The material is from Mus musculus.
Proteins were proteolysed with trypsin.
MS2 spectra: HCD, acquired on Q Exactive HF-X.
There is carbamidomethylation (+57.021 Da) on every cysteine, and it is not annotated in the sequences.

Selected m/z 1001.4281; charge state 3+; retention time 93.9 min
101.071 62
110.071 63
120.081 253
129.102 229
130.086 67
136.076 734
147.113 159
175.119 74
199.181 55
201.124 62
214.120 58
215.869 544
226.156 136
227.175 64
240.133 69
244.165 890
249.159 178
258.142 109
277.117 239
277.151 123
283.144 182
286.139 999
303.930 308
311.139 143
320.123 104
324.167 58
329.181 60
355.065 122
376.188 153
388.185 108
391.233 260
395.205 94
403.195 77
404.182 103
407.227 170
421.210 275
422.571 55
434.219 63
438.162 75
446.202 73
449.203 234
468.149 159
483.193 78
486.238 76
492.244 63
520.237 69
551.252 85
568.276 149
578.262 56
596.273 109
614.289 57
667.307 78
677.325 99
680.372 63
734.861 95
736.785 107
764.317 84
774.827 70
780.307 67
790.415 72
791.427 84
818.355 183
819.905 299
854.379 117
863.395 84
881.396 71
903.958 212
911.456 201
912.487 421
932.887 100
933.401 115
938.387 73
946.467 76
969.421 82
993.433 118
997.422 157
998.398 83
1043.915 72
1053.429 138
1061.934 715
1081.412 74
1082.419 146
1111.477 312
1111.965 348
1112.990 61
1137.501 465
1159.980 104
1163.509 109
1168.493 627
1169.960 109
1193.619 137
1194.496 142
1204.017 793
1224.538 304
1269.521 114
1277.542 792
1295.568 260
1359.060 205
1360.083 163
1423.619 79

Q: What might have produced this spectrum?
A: {"GDLYFANVEENDSRNDYCCFAAFPK": "near certain"}

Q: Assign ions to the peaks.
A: 120.081: F immonium, 129.102: y1-H2O, 130.086: y1-NH3, 136.076: Y immonium, 147.113: y1, 214.120: int NV, 226.156: y2-H2O, 244.165: y2, 258.142: a3, 283.144: int YF-CO, 286.139: b3, 311.139: int YF, 391.233: y3, 421.210: a4, 449.203: b4, 568.276: a5, 578.262: b5-H2O, 596.273: b5, 667.307: b6, 680.372: y6, 764.317: b7-NH3, 774.827: y12++, 818.355: y13++, 854.379: b15-NH3++, 863.395: b8-NH3, 932.887: y15++, 997.422: y16++, 1053.429: y17-NH3++, 1061.934: y17++, 1111.477: y18++, 1159.980: y19-NH3++, 1163.509: y9, 1168.493: y19++, 1204.017: y20++, 1277.542: y21++, 1359.060: y22++

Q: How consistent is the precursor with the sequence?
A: Theoretical m/z 1001.4288; mass error -0.7 ppm.